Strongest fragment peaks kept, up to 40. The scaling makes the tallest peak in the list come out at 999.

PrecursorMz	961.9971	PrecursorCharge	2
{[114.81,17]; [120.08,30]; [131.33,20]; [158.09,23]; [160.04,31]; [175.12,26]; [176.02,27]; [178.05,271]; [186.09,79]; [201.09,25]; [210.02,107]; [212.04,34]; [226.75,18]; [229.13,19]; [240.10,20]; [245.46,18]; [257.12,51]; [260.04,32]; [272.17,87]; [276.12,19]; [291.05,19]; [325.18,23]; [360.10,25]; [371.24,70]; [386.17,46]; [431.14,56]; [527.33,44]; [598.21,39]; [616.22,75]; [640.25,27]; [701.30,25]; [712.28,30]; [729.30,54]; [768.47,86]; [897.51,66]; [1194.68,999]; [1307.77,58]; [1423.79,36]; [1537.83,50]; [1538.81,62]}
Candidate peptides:
1. NAAEDDLPTVELQGVVPR: 0.99
PTMs: none; Formula: C82H135N23O30; Error: +2.7 ppm; Bond coverage: 11 of 17; Source protein: Coagulation factor XIII A chain (F13A1, P00488)
Assignments: a(2)+ (158.09); y(1)+ (175.12); b(2)+ (186.09); int AE (201.09); a(3)+ (229.13); b(3)-NH3+ (240.10); b(3)+ (257.12); y(2)+ (272.17); int EDD (360.10); y(3)+ (371.24); b(4)+ (386.17); int AEDD (431.14); y(5)+ (527.33); b(6)-H2O+ (598.21); b(6)+ (616.22); b(7)-NH3+ (712.28); b(7)+ (729.30); y(7)+ (768.47); y(8)+ (897.51); y(11)+ (1194.68); y(12)+ (1307.77); y(14)+ (1537.83)

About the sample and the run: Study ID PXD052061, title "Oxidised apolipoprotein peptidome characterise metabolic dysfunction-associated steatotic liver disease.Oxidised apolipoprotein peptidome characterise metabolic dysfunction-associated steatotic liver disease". The sample analysed here came from Homo sapiens. Sample conditions: material: serum. Protease digestion: not performed. The mass spectrometer used for acquisition was Q Exactive.